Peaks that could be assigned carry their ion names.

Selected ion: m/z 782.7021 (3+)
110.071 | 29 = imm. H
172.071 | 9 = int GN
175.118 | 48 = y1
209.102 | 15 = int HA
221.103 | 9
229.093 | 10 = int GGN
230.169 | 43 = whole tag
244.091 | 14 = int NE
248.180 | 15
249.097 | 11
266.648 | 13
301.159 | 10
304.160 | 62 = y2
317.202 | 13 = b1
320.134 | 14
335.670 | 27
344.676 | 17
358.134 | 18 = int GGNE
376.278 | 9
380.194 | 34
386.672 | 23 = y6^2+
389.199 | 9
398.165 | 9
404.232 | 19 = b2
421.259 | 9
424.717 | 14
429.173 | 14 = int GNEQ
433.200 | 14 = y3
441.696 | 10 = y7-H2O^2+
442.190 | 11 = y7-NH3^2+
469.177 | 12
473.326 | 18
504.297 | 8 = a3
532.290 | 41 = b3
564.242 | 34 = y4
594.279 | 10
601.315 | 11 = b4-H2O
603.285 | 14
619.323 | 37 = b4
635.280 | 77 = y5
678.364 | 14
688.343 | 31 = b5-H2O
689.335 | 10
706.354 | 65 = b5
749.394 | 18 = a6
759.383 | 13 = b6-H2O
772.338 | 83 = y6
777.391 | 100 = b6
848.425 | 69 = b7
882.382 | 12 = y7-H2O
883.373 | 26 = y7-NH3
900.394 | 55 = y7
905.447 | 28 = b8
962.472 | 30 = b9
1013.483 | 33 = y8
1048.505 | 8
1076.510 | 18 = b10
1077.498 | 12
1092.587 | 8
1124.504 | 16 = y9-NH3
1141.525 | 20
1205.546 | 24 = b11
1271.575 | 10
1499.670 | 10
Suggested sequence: (tmt)-SSQSSAAGGNEQLQHAMEER
Confidence in the match: secure
Modifications: a TMT 6/10/11-plex tag on the N-terminus
Elemental formula: C90[13C]4H153N30[15N]O37S
Calculated mass: 2345.0869 Da
Intensity explained: 77%
Bonds covered: 19 of 19
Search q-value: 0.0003
Protein's organism: Mus musculus
Stretches of unproven order: none

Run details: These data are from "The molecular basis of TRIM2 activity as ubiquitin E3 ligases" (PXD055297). The study covers Homo sapiens and Mus musculus. Sample details: method: TMT isobaric labelling, high pH reversed-phase fractionation, nanoLC-MS/MS DDA; fraction: fraction 3. The digestion used trypsin. The spectra were recorded with HCD fragmentation.